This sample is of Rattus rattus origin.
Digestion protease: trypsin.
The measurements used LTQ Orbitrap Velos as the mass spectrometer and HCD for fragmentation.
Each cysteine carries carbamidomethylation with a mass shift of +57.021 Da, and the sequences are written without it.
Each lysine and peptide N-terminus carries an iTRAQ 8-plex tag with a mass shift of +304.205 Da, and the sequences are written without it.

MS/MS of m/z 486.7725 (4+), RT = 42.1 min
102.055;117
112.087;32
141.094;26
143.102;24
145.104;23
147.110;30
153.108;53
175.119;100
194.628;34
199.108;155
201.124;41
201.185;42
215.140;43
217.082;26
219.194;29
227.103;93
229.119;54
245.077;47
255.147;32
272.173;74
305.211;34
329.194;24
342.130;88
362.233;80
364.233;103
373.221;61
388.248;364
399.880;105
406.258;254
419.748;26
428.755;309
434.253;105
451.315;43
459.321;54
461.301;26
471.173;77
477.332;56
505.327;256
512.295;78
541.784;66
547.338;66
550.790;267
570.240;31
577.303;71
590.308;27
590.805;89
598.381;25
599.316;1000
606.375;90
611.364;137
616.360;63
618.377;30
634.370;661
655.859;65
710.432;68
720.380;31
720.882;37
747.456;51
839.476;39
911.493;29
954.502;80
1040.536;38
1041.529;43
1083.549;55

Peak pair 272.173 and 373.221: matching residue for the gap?
Subtraction gives 101.048, which matches the residue mass of threonine (T) (101.048).

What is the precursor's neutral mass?
First m/z − 1.00728, then × 4: 1943.061 Da.

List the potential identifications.
TVEIPEDEVVRTPR - 99%

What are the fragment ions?
102.055 -> E immonium, 112.087 -> R-NH3 immonium, 175.119 -> y1, 199.108 -> int TP, 201.124 -> int VE-CO, 217.082 -> int ED-CO, 227.103 -> int PE, 229.119 -> int VE, 245.077 -> int ED, 255.147 -> y2-NH3, 272.173 -> y2, 305.211 -> tag ion, 342.130 -> int PED, 364.233 -> y6++, 373.221 -> y3, 399.880 -> y10+++, 406.258 -> b1, 419.748 -> y7-H2O++, 428.755 -> y7++, 471.173 -> int PEDE, 477.332 -> a2, 505.327 -> b2, 512.295 -> y4-NH3, 541.784 -> y9-H2O++, 550.790 -> y9++, 570.240 -> int PEDEV, 590.308 -> y10-H2O++, 590.805 -> y10-NH3++, 599.316 -> y10++, 606.375 -> a3, 611.364 -> y5-NH3, 616.360 -> b3-H2O, 634.370 -> b3, 655.859 -> y11++, 710.432 -> y6-NH3, 720.380 -> y12++, 720.882 -> y12++ isotope, 747.456 -> b4, 839.476 -> y7-NH3, 954.502 -> y8-NH3, 1083.549 -> y9-NH3

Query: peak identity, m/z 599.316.
m/z 599.316, ion y10++, the last 10 residues (PEDEVVRTPR), charge 2+.

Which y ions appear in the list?
y1, y2, y3, y6, y7, y9, y10, y11 and y12.

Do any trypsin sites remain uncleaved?
Total missed: 1 (after R11).

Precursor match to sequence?
The error is -1.1 ppm relative to the theoretical m/z of 486.7730.